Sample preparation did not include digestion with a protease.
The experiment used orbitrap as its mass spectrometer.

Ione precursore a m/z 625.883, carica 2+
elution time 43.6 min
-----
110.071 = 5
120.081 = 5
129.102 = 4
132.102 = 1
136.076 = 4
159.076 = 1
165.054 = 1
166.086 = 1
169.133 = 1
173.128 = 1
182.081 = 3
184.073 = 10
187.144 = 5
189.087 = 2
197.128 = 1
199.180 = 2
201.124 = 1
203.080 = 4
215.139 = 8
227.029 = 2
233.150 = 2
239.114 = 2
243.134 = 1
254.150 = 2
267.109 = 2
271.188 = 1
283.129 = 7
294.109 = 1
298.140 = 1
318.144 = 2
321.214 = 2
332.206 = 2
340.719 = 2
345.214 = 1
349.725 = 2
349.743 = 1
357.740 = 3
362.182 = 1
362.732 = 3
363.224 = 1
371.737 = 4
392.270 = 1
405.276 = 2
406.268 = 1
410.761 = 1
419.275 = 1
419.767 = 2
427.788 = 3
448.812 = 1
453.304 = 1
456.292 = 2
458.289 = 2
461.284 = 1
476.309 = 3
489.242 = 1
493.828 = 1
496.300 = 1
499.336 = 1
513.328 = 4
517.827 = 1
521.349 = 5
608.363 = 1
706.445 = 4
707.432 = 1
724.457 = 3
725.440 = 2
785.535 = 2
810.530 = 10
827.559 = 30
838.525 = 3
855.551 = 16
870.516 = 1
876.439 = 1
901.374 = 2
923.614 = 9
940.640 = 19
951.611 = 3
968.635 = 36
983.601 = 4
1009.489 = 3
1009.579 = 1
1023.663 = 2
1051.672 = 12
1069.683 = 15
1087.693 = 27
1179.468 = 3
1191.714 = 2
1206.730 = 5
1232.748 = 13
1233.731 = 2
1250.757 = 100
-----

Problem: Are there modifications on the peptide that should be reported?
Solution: None.

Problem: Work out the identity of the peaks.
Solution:
* 182.081 = y1
* 283.129 = y2
* 513.328 = b4
* 321.214 = b5^2+
* 371.737 = b6^2+
* 855.551 = b7
* 968.635 = b8
* 1069.683 = b9
* 496.300 = b4-NH3
* 724.457 = b6-H2O
* 725.440 = b6-NH3
* 362.732 = b6-H2O^2+
* 363.224 = b6-NH3^2+
* 838.525 = b7-NH3
* 419.275 = b7-H2O^2+
* 419.767 = b7-NH3^2+
* 951.611 = b8-NH3
* 476.309 = b8-NH3^2+
* 1051.672 = b9-H2O
* 827.559 = a7
* 940.640 = a8
* 1250.757 = p
* 136.076 = imm(Y)

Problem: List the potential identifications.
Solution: RRSLKTILTY (near certain, 99%)

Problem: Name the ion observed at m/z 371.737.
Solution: The peak at m/z 371.737 is the ion b6^2+, which here means the first 6 residues (RRSLKT), charge 2+.